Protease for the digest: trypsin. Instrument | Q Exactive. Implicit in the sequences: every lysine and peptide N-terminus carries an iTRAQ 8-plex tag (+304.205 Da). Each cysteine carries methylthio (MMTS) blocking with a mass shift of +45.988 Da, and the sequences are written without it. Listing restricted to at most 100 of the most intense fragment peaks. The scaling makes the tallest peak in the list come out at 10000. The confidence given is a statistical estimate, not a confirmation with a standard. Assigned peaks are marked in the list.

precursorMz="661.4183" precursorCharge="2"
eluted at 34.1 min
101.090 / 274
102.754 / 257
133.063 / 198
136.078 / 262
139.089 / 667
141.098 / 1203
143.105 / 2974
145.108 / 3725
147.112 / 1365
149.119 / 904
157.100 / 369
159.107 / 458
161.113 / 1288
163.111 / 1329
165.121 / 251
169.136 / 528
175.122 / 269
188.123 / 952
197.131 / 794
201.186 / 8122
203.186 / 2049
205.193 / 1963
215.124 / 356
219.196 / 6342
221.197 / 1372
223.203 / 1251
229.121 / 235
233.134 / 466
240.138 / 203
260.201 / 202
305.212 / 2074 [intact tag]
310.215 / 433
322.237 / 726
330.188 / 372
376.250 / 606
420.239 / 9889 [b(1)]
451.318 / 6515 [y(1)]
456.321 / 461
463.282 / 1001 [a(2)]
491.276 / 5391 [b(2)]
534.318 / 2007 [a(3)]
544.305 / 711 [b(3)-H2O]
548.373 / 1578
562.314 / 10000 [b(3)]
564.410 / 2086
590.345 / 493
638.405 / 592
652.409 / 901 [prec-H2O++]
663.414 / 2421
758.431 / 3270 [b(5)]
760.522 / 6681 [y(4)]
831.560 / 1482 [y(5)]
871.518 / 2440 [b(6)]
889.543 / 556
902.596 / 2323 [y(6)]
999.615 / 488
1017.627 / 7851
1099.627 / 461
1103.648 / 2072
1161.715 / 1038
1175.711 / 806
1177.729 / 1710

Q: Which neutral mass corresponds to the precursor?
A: The calculation (m/z − 1.00728) × 2 returns 1320.822 Da.

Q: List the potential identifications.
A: {"DAAPVIK": "95%"}

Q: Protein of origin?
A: ATP-dependent (S)-NAD(P)H-hydrate dehydratase (Lalb_Chr18g0056141, A0A6A4P4S5, Lupinus albus), residues 119 to 125; number of other genes with the same peptide: 1.

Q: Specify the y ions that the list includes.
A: y1, y4, y5 and y6.